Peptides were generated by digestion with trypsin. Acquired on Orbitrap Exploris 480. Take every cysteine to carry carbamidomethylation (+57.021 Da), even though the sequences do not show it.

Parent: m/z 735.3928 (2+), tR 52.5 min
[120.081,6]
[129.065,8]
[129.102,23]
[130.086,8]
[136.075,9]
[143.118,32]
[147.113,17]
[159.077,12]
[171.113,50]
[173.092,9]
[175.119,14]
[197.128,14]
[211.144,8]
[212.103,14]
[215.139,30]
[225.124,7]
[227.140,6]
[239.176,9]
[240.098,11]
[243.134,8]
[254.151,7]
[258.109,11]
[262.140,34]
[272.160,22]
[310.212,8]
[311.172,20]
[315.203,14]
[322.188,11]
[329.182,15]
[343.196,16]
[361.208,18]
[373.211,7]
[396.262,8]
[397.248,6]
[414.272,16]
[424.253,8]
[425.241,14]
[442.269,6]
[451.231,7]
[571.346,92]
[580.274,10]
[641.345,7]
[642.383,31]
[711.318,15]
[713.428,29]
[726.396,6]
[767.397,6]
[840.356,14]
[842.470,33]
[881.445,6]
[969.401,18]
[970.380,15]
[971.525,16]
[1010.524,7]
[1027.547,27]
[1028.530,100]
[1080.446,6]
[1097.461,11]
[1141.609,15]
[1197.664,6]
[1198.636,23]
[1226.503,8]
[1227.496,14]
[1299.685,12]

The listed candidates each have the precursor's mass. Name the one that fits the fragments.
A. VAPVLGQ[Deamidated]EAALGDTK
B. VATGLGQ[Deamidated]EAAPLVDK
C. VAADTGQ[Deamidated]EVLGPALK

B, which is VATGLGQ[Deamidated]EAAPLVDK.

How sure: 95%
Interpreted peaks:
y1-H2O 129.102
y1-NH3 130.086
a2 143.118
y1 147.113
internal TG 159.077
b2 171.113
internal AT 173.092
internal PL 211.144
b3-H2O 254.151
y2 262.140
b3 272.160
internal PLV 310.212
b4-H2O 311.172
b4 329.182
y3-H2O 343.196
y3 361.208
a5 414.272
b5-H2O 424.253
internal PLVD 425.241
b5 442.269
y5 571.346
y13-H2O²⁺ 641.345
y6 642.383
y7 713.428
prec-H2O²⁺ 726.396
y8 842.470
b10-H2O 881.445
y10-H2O 1010.524
y10 1028.530
y11 1141.609
y12 1198.636
y13 1299.685